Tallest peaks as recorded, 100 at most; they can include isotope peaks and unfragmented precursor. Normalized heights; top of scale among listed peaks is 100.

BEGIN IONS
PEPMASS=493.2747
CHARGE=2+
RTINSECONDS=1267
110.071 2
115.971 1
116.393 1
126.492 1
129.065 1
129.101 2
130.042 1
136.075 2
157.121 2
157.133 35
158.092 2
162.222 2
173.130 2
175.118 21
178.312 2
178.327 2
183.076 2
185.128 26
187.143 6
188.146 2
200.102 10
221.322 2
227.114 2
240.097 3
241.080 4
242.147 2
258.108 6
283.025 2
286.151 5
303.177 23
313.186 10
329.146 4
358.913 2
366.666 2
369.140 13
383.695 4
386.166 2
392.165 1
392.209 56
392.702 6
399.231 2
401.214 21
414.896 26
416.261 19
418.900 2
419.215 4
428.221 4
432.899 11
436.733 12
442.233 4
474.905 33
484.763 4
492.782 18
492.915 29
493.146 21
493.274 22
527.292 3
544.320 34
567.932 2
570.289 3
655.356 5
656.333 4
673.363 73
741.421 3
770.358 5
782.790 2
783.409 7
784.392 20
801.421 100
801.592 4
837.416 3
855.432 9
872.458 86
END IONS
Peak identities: 175.12 y1 +R, 303.18 y2 +Q, 416.26 y3 +L, 544.32 y4 +Q, 673.36 y5 +E, 801.42 y6 +Q, 401.21 y6++, 872.46 y7 +A, 436.73 y7++, 185.13 b2 +IA, 313.19 b3 +Q, 442.23 b4 +E, 570.29 b5 +Q, 158.09 y1-NH3, 286.15 y2-NH3, 399.23 y3-NH3, 527.29 y4-NH3, 655.36 y5-H2O, 656.33 y5-NH3, 783.41 y6-H2O, 784.39 y6-NH3, 392.21 y6-H2O++, 392.70 y6-NH3++, 855.43 y7-NH3, 428.22 y7-NH3++, 157.13 a2, 484.76 precursor-NH3++, 493.27 precursor++, 200.10 int AQ, 240.10 int QE-H2O, 258.11 int QE, 329.15 int AQE, 386.17 int QEQ
Likeliest peptide: IAQEQLQR [almost certain, 99%]
PTMs: none; Error: -0.4 ppm; Intensity explained: 74%; Bonds covered: 7 of 7; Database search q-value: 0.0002; Protein: Ribosomal protein S16-domain containing protein (FGENESH: predicted gene_13.244, A0A0K3CNJ8); Location: 158-165; Organism: Rhodotorula toruloides

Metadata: Species in the dataset: Yarrowia lipolytica and Rhodotorula toruloides. Experimental condition: strain: IFO0880; material: cells; method: label-free data-dependent acquisition, Orbitrap Fusion Lumos. Proteins were subjected to digestion with trypsin. Peptides were fragmented with HCD.